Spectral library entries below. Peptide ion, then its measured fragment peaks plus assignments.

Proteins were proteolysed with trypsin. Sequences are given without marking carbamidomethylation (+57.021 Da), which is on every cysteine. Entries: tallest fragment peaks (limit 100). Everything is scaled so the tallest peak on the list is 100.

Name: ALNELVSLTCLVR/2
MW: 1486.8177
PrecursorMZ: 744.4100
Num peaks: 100
174.9990 27
176.1205 33
185.1253 41 b2
185.1632 32
211.1821 11
213.1098 10
213.1557 19
216.0907 27
223.0620 10
228.1310 24
242.1095 10
244.0890 40
244.1252 11
245.0744 13
261.3388 15
274.1866 11 y2
278.2021 12
284.1601 10
291.1302 16
299.1697 30 b3
300.1660 25
311.1113 14
314.1690 25
315.1299 10
316.0211 11
326.0800 12
339.1749 22
342.0321 11
345.1635 12
357.0772 22
357.1694 95
366.2188 12
367.1816 10
370.0189 13
370.1454 13
371.1974 13
373.5851 12
374.2090 12
385.1870 17
386.1620 13
393.0126 17
393.2227 11
400.2217 27
405.2227 15
411.1878 20 b4-NH3
417.6429 12
428.2113 87 b4
429.2091 13
450.9215 14
456.2412 24 internal NELV
462.9188 12
466.2643 11
467.9509 11
469.2835 12
472.1506 19
478.2755 24
483.1745 10
489.3073 15
490.2538 12
496.2786 30
513.2970 34
525.3206 12
527.2860 19
541.2973 25 b5
547.3017 16 y4
552.2702 17
561.8943 21
565.3126 11
573.3132 19
575.8202 12
577.2357 11
604.2324 10
609.2946 11
611.2190 20
628.3595 16
640.3592 11 b6
642.3695 13
644.9075 17
645.3354 15
648.3512 42 y5
663.8073 17
707.4148 10
725.4147 19
726.3743 19
728.3933 13
746.3934 11
761.4390 49 y6
812.4073 14
834.0872 16
848.4588 100 y7
849.4461 46
851.4625 12
910.4694 13
947.5352 57 y8
948.5233 39
1060.5797 25
1060.6194 30 y9
1060.9979 10
1063.5255 16
1288.6343 12
Estimated confidence: secure